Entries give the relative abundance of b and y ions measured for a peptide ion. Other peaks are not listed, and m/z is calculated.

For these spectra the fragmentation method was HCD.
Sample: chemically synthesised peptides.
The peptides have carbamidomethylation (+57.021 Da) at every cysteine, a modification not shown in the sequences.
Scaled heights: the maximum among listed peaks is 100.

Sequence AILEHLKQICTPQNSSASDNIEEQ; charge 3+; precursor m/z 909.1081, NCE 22
147.076 = 89 "y1"
276.119 = 61 "y2"
405.162 = 33 "y3"
518.246 = 4 "y4"
523.821 = 5 "b9^2+"
603.837 = 15 "b10^2+"
654.361 = 42 "b11^2+"
766.916 = 15 "b13^2+"
823.938 = 22 "b14^2+"
867.454 = 14 "b15^2+"
905.385 = 6 "y8"
910.970 = 15 "b16^2+"
946.488 = 35 "b17^2+"
990.004 = 12 "b18^2+"
992.417 = 12 "y9"
1046.636 = 4 "b9"
1047.518 = 14 "b19^2+"
1079.449 = 6 "y10"
1104.539 = 37 "b20^2+"
1161.081 = 86 "b21^2+"
1225.603 = 100 "b22^2+"
1290.124 = 78 "b23^2+"
1418.603 = 6 "y13"

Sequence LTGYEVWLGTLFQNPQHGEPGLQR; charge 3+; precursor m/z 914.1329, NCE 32
175.119 = 55 "y1"
215.139 = 41 "b2"
447.233 = 11 "y8^2+"
559.789 = 18 "y10^2+"
564.266 = 23 "b5"
570.336 = 100 "y5"
663.335 = 15 "b6"
699.378 = 21 "y6"
754.374 = 46 "y13^2+"
756.400 = 58 "y7"
810.916 = 21 "y14^2+"
849.414 = 16 "b7"
861.440 = 29 "y15^2+"
889.950 = 88 "y16^2+"
893.459 = 39 "y8"
946.492 = 53 "y17^2+"
962.498 = 11 "b8"
1021.517 = 14 "y9"
1039.532 = 61 "y18^2+"
1089.066 = 15 "y19^2+"
1118.570 = 86 "y10"
1120.567 = 21 "b10"
1153.587 = 15 "y20^2+"
1232.613 = 30 "y11"
1360.672 = 20 "y12"
1507.740 = 15 "y13"
1508.778 = 13 "b13"

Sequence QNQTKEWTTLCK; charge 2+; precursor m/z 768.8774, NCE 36
147.113 = 19 "y1"
243.109 = 19 "b2"
307.143 = 100 "y2"
371.167 = 11 "b3"
420.228 = 15 "y3"
472.215 = 3 "b4"
521.275 = 19 "y4"
622.323 = 22 "y5"
729.353 = 6 "b6"
808.402 = 16 "y6"
915.432 = 2 "b7"
937.445 = 21 "y7"
1065.540 = 12 "y8"
1166.587 = 9 "y9"
1294.646 = 2 "y10"

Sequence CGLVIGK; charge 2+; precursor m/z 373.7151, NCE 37
147.113 = 30 "y1"
204.134 = 100 "y2"
218.059 = 42 "b2"
317.218 = 47 "y3"
331.143 = 58 "b3"
416.287 = 16 "y4"
430.212 = 3 "b4"
529.371 = 3 "y5"
586.392 = 5 "y6"

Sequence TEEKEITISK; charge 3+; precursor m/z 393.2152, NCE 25
147.113 = 52 "y1"
174.118 = 7 "y3^2+"
224.642 = 21 "y4^2+"
231.098 = 50 "b2"
234.145 = 84 "y2"
309.142 = 8 "b5^2+"
347.229 = 50 "y3"
409.753 = 18 "y7^2+"
448.277 = 100 "y4"
474.274 = 62 "y8^2+"
538.795 = 97 "y9^2+"
561.361 = 16 "y5"
617.278 = 38 "b5"
690.403 = 32 "y6"
730.362 = 12 "b6"

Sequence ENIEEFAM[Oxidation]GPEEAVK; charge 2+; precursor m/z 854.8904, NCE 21
147.113 = 31 "y1"
244.093 = 29 "b2"
246.181 = 16 "y2"
317.218 = 22 "y3"
357.177 = 26 "b3"
446.261 = 9 "y4"
474.229 = 1 "y9^2+"
486.219 = 24 "b4"
547.763 = 1 "y10^2+"
612.284 = 4 "y11^2+"
615.262 = 27 "b5"
672.356 = 20 "y6"
676.806 = 12 "y12^2+"
729.378 = 100 "y7"
733.348 = 27 "y13^2+"
762.330 = 22 "b6"
790.369 = 2 "y14^2+"
833.368 = 24 "b7"
876.413 = 60 "y8"
947.450 = 82 "y9"
980.403 = 34 "b8"
1037.424 = 9 "b9"
1094.519 = 75 "y10"
1223.561 = 49 "y11"
1263.520 = 3 "b11"
1352.604 = 41 "y12"
1392.562 = 9 "b12"
1463.599 = 7 "b13"
1465.688 = 5 "y13"
1562.668 = 15 "b14"

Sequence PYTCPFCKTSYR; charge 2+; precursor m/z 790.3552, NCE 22
261.123 = 25 "b2"
362.171 = 24 "b3"
522.202 = 23 "b4"
609.773 = 26 "y9^2+"
660.297 = 100 "y10^2+"
741.829 = 28 "y11^2+"
1058.509 = 74 "y8"
1218.539 = 30 "y9"